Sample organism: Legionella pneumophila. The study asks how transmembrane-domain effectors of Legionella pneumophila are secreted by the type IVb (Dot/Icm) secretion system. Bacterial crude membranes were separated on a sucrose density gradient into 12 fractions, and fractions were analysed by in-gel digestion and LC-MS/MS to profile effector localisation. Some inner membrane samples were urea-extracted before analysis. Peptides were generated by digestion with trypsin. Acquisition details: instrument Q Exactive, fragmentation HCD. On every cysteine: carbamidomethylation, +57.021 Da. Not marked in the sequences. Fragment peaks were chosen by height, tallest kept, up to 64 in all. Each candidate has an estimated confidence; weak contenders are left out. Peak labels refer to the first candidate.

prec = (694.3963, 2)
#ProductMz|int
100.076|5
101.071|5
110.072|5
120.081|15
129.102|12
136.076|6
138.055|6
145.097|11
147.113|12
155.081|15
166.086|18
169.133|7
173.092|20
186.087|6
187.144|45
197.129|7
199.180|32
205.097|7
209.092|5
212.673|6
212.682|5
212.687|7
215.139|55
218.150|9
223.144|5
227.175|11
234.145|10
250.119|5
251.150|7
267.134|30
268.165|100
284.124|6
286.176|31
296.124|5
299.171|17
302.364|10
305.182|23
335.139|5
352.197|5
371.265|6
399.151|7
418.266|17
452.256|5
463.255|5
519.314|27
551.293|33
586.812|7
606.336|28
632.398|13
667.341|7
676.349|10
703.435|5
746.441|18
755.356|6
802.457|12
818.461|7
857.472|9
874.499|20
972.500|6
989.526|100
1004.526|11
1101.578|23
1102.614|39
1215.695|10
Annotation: 268.165 b3-H2O | 989.526 y9 | 215.139 int. TL | 187.144 int. TL-CO | 1102.614 y10 | 199.180 int. LI-CO | 286.176 b3 | 519.314 y5 | 305.182 y3 | 874.499 y8 | 173.092 b2 | 746.441 y7 | 418.266 y4 | 155.081 b2-H2O | 632.398 y6 | 129.102 y1-H2O | 147.113 y1 | 145.097 a2 | 227.175 int. LI | 1215.695 y11 | 857.472 y8-NH3 | 218.150 y2 | 197.129 int. TL-H2O | 972.500 y9-NH3 | 101.071 immonium Q
Proposed peptides: {"ATLIDQNLTLSAK": "99%"}
Modified residues: none
Molecular formula: C60H106N16O21
Intensity explained: 63%
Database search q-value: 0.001